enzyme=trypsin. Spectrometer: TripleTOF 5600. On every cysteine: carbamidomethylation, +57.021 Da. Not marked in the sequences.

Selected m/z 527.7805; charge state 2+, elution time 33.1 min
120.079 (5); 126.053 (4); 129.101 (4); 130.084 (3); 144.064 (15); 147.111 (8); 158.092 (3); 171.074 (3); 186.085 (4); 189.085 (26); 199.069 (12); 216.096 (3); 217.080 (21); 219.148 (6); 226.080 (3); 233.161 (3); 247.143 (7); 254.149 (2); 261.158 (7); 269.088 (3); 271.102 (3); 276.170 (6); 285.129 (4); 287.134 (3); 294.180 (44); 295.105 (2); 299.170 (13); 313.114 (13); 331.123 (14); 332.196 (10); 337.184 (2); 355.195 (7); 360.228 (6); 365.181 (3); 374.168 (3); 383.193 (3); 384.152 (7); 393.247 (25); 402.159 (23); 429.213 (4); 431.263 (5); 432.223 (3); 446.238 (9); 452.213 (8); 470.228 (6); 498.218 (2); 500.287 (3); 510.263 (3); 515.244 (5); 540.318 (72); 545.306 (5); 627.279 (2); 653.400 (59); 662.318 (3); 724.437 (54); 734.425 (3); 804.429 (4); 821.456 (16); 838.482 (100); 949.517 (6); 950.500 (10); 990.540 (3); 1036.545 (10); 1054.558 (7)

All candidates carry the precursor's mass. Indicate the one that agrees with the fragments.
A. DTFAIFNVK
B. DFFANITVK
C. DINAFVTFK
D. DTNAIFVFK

D

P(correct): 99%
Identified fragments: 120.079 = Imm-F; 129.101 = y1-H2O+; 130.084 = y1-NH3+; 147.111 = y1+; 158.092 = NA-CO internal; 186.085 = NA internal; 189.085 = a2+; 199.069 = b2-H2O+; 216.096 = TN internal; 217.080 = b2+; 219.148 = FV-CO internal; 247.143 = FV internal; 261.158 = IF internal; 276.170 = y2-H2O+; 287.134 = TNA internal; 294.180 = y2+; 299.170 = NAI internal; 313.114 = b3-H2O+; 331.123 = b3+; 332.196 = AIF internal; 360.228 = IFV internal; 374.168 = a4+; 384.152 = b4-H2O+; 393.247 = y3+; 402.159 = b4+; 431.263 = AIFV internal; 446.238 = NAIF internal; 498.218 = b5-NH3+; 515.244 = b5+; 540.318 = y4+; 653.400 = y5+; 662.318 = b6+; 724.437 = y6+; 821.456 = y7-NH3+; 838.482 = y7+; 1054.558 = prec+